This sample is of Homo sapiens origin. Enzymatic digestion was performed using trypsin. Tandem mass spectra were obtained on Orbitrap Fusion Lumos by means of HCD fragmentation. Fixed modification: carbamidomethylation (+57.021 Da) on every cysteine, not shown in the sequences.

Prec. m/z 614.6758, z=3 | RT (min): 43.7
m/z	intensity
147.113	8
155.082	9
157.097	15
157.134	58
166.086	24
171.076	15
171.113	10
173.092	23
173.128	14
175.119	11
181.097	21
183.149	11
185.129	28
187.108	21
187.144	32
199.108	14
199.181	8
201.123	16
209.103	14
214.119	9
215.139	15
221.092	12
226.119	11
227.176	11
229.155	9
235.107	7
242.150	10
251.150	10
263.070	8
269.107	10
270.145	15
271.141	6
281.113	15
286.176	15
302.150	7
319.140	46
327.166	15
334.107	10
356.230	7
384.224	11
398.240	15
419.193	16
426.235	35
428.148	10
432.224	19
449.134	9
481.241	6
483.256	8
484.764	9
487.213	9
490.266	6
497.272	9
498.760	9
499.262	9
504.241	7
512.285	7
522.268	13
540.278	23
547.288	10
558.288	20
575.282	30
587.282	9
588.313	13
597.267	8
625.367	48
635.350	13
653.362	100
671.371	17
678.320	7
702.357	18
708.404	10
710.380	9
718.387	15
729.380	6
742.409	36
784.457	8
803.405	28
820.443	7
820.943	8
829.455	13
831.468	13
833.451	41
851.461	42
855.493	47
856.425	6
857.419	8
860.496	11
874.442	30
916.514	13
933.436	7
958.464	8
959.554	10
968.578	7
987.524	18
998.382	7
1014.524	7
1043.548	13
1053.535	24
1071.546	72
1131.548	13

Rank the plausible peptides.
AIISNKDILATNGVIHY, probability 0.99

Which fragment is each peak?
157.134 = a2 | 185.129 = b2 | 271.141 = int. NGV | 286.176 = int. LAT | 319.140 = y2 | 384.224 = int. NGVI | 432.224 = y3 | 588.313 = y5 | 702.357 = y6 | 742.409 = b7 | 803.405 = y7 | 820.443 = y15-H2O^2 | 820.943 = y15-NH3^2 | 829.455 = y15^2 | 855.493 = b8 | 856.425 = y8-H2O | 857.419 = y8-NH3 | 874.442 = y8 | 968.578 = b9 | 987.524 = y9